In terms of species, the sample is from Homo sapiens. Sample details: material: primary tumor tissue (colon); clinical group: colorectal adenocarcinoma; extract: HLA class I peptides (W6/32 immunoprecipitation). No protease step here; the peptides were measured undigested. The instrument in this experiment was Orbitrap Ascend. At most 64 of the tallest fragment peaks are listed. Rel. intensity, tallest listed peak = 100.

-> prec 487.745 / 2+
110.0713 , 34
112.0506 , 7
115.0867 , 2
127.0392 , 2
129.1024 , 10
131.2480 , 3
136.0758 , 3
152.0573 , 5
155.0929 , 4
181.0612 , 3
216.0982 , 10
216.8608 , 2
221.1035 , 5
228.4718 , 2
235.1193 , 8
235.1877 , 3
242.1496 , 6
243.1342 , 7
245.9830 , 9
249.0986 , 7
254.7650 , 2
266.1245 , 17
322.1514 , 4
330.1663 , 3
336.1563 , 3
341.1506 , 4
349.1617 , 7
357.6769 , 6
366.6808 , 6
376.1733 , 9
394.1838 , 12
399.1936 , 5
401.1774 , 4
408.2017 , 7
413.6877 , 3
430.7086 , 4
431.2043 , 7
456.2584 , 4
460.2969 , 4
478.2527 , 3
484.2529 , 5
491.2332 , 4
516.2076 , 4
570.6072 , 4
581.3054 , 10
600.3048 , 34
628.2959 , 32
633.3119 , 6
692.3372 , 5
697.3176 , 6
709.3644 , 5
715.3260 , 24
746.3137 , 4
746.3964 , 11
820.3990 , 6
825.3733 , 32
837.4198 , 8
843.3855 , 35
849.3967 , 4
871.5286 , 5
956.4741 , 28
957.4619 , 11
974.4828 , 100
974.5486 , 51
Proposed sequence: HQQPHSQI
Probability: 70%
Not ruled out: HQQPHSQL 30%
Observed mass: 973.475 Da
Ion assignments for the first candidate:
* 974.4828 = precursor
* 843.3855 = b7
* 110.0713 = immonium H
* 600.3048 = a5
* 825.3733 = b7-H2O
* 628.2959 = b5
* 715.3260 = b6
* 266.1245 = b2
* 394.1838 = b3
* 581.3054 = y5
* 376.1733 = b3-H2O
* 837.4198 = y7
* 349.1617 = b6-H2O 2+
* 249.0986 = b2-NH3
* 243.1342 = y2-NH3
* 242.1496 = y2-H2O
* 820.3990 = y7-NH3
* 697.3176 = b6-H2O
* 709.3644 = y6
* 692.3372 = y6-NH3
* 484.2529 = y4
* 491.2332 = b4
* 322.1514 = int(PHS)
* 413.6877 = b7-NH3 2+
* 330.1663 = y3-NH3